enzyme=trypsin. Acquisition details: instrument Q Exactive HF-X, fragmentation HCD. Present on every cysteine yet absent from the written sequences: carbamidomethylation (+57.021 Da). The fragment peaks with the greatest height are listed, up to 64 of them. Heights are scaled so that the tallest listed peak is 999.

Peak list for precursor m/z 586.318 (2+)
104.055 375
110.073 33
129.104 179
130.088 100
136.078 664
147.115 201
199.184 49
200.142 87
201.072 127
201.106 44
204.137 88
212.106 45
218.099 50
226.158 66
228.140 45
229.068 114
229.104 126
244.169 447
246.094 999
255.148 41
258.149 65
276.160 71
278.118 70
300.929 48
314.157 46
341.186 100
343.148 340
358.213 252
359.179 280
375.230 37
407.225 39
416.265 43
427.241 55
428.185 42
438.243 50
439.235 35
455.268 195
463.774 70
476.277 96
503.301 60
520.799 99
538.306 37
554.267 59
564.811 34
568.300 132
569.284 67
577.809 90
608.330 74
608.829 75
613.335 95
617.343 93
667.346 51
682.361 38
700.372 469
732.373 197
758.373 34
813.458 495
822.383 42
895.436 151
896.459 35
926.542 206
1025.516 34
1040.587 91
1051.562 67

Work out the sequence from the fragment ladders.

Precursor record: m/z 586.318 | charge 2+ | neutral mass 1170.621 Da.

y ladder from the C-terminus, baseline water + proton = 19.018:
y1 147.115: +128.097 = K
y2 276.160: +129.045 = E
y3 375.230: +99.070 = V
y4 476.277: +101.047 = T
y5 613.335: +137.058 = H
y6 700.372: +87.037 = S
y7 813.458: +113.086 = L/I
y8 926.542: +113.084 = L/I
y9 1040.587: +114.045 = N
From the last y ion up to MH+: 131.04 = M

b ladder, read from the N-terminal end, beginning with a proton (1.007):
b2 246.094: +245.087 = a gap (could be M + N, in either order)
b3 359.179: +113.085 = L/I
b(n) 1025.516: +666.337 = an open gap
The gap from the last b ion to the whole peptide (MH+, less water) is 128.10, which corresponds to K

The peptide comes out as MNIISHTVEK, calculated mass 1170.607 Da. Caveat: nothing in these steps tells L from I.

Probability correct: 99%
Labelled peaks: 104.06: immonium M; 110.07: immonium H; 129.10: y(1)-H2O; 130.09: y(1)-NH3; 147.12: y(1); 218.10: a(2); 229.07: b(2)-NH3; 246.09: b(2); 258.15: y(2)-H2O; 276.16: y(2); 359.18: b(3); 375.23: y(3); 439.24: int. ISHT; 463.77: y(8) 2+; 476.28: y(4); 520.80: y(9) 2+; 577.81: p-NH3 2+; 613.34: y(5); 682.36: y(6)-H2O; 700.37: y(6); 813.46: y(7); 926.54: y(8); 1025.52: b(9); 1040.59: y(9)
Probable second peptide in the scan: GGYYDNSGALR/2 at m/z 586.78, with 278.12: b(3); 416.27: y(4); 503.30: y(5); 617.34: y(6); 732.37: y(7); 895.44: y(8)